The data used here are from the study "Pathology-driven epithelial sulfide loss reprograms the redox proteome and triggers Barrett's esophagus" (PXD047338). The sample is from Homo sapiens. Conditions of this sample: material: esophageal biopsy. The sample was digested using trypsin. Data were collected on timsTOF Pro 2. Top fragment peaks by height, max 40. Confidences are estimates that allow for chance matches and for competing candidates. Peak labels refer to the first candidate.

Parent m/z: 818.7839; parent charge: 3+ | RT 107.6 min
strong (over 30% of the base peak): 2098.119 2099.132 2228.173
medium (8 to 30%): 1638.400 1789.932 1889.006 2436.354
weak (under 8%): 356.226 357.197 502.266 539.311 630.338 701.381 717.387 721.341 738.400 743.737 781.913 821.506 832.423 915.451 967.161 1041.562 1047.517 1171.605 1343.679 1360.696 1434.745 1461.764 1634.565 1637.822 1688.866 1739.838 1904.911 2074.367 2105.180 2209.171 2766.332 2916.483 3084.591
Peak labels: 502.27 [y5], 630.34 [y12(2+)], 717.39 [y7], 832.42 [y8], 915.45 [y9-H2O], 1041.56 [y20-NH3(2+)], 1047.52 [y10], 1343.68 [y13-NH3], 1360.70 [y13], 1461.76 [y14], 1688.87 [y16], 1789.93 [y17], 1889.01 [y18], 2099.13 [y20], 2228.17 [y21]
Putative IDs:
1) LLEPLVTQVTTLVNTN[Deamidated]SKGPSNK - 0.95
Formula: C107H184N28O37 | Error: -3.2 ppm | Matched intensity: 60% | Bonds covered: 12 of 22 | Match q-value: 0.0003 | Protein: Catenin alpha-1 (CTNNA1, P35221) | Protein positions: 28-50 | Measured neutral mass: 2453.330 Da